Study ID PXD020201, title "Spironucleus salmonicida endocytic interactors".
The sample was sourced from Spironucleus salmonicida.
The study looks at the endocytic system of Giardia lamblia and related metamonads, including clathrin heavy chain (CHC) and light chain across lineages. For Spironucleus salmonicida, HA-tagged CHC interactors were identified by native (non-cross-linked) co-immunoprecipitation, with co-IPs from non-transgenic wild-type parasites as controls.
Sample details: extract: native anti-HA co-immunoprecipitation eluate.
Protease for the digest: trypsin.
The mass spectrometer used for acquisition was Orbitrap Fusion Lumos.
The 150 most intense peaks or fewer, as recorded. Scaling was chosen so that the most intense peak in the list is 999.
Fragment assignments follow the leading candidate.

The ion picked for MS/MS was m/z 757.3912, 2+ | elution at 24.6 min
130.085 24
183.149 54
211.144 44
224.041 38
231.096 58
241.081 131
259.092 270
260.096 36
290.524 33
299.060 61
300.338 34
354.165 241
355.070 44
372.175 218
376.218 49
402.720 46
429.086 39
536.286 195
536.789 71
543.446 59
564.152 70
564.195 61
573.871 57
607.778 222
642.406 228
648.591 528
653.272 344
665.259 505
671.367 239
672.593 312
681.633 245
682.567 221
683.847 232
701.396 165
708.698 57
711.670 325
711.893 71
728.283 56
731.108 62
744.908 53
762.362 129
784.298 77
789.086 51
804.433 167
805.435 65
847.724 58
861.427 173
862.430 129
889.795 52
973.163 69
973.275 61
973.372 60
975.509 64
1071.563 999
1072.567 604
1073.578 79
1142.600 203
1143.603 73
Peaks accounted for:
376.218: y3
762.362: y6
861.427: y7
1071.563: y9
536.286: y9++
1142.600: y10
259.092: b2
372.175: b3
130.085: y1-NH3
241.081: b2-H2O
354.165: b3-H2O
231.096: a2
260.096: b2 M+1
536.789: y9++ M+1
862.430: y7 M+1
1072.567: y9 M+1
1073.578: y9 M+2
1143.603: y10 M+1
Assignment: EELAPLVQEETQK (confidence 0.99)
Modifications: none
Calculated mass: 1512.7672 Da
Error: +0.5 ppm
Bond coverage: 6 of 12
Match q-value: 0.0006
Protein: Dynein heavy chain (SS50377_12114, V6LU11)
Organism: Spironucleus salmonicida
Precursor neutral mass: 1512.768 Da
Residues the ladder does not order: P5-L6, Q8-E10, T11-K13